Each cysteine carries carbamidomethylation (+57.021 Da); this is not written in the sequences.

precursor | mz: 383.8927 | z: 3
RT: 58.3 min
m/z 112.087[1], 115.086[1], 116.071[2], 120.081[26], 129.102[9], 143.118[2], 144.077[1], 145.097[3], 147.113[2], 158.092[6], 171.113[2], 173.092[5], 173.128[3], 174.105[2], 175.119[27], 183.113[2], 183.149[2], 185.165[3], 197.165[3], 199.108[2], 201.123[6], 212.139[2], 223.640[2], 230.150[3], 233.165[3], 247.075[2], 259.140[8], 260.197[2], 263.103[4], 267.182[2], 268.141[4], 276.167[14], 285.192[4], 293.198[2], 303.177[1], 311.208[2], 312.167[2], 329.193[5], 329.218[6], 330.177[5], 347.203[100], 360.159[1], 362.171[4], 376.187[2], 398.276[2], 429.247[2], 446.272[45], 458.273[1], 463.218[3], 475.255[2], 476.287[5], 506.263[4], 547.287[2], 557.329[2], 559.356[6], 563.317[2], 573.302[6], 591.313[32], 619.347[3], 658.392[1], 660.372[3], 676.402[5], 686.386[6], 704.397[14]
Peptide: KTVFDLVATR
How sure: 0.99
Could also be: n/a
Mods: none | Monoisotopic mass: 1148.6554 Da | Error: +0.8 ppm | Cleavages seen: 8 of 9 | Observed mass: 1148.656 Da | Order not fixed by the main ion series: K1-T2
Annotation: 112.087 -> imm(R-NH3), 120.081 -> imm(F), 143.118 -> internal VA-CO, 145.097 -> internal AT-CO, 158.092 -> y1-NH3, 171.113 -> internal VA, 173.092 -> internal AT, 173.128 -> internal TV-CO, 174.105 -> y3++, 175.119 -> y1, 183.113 -> internal TV-H2O, 201.123 -> internal TV, 212.139 -> b2-H2O, 223.640 -> y4++, 230.150 -> b2, 259.140 -> y2-NH3, 263.103 -> internal FD, 276.167 -> y2, 311.208 -> b3-H2O, 329.193 -> y3-H2O, 329.218 -> b3, 330.177 -> y3-NH3, 347.203 -> y3, 362.171 -> internal VFD, 376.187 -> internal FDL, 429.247 -> y4-NH3, 446.272 -> y4, 458.273 -> b4-H2O, 463.218 -> internal TVFD, 475.255 -> internal VFDL, 476.287 -> b4, 559.356 -> y5, 563.317 -> a5, 573.302 -> b5-H2O, 591.313 -> b5, 676.402 -> a6, 686.386 -> b6-H2O, 704.397 -> b6

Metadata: The digestion used trypsin. MS/MS on Orbitrap Exploris 480, fragmentation by HCD.